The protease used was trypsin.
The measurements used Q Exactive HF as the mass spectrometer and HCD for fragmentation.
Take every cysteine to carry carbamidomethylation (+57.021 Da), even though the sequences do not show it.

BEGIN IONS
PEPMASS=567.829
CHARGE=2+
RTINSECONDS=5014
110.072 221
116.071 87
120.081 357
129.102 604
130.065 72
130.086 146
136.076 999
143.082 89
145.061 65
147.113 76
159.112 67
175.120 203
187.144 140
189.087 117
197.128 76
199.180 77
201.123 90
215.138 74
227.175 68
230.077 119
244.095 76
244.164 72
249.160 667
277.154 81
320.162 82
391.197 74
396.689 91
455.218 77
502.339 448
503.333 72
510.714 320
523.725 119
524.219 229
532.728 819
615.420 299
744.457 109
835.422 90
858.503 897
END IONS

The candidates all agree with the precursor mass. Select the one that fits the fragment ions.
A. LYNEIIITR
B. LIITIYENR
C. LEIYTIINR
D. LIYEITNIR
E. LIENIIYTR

LYNEIIITR, labeled A. How many b and y ions match? 7 for A, 2 for B, 1 for C, 2 for D and 2 for E.

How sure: 99%
Fragment ions: 136.076 Y immonium | 175.120 y1 | 187.144 int IT-CO | 197.128 int IT-H2O | 199.180 int II-CO | 215.138 int IT | 227.175 int II | 244.095 int NE | 249.160 a2 | 277.154 b2 | 391.197 b3 | 502.339 y4 | 615.420 y5 | 744.457 y6 | 858.503 y7